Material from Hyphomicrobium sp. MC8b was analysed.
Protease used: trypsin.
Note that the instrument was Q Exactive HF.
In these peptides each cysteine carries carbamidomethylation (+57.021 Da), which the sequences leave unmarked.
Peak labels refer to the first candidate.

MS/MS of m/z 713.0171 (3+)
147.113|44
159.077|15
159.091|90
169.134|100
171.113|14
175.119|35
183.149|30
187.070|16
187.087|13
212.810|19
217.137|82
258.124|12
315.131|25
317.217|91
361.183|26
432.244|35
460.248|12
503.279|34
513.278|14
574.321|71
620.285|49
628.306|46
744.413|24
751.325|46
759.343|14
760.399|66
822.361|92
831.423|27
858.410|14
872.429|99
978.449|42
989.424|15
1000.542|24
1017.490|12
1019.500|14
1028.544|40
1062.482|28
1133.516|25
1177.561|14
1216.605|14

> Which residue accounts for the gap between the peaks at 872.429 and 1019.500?
The interval measures 147.071 and matches phenylalanine (F), residue mass 147.068.

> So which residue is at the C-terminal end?
It is lysine (K).

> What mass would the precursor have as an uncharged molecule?
Using (m/z − 1.00728) × 3, the mass is 2136.029 Da.

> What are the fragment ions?
147.113 is y1; 317.217 is y3; 432.244 is y4; 503.279 is y5; 574.321 is y6; 760.399 is y7; 831.423 is y8; 1017.490 is y10; 872.429 is b8; 1019.500 is b9; 1177.561 is b11; 217.137 is a2; 159.077 is TG internal; 171.113 is GI internal; 187.070 is GE internal; 258.124 is AW internal; 315.131 is AADG internal; 159.091 is imm(W)

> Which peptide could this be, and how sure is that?
1. IMAGRIDDFTGEAWAADGIK (0.99)

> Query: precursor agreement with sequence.
The error is -0.7 ppm relative to the theoretical m/z of 713.0176.

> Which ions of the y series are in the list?
y1, y3, y4, y5, y6, y7, y8 and y10.

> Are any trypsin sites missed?
Missed sites: 1, after R5.

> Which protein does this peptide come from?
Energy-dependent translational throttle protein EttA (ettA, A0A1I7NWI9, Hyphomicrobium facile), residues 53 to 72.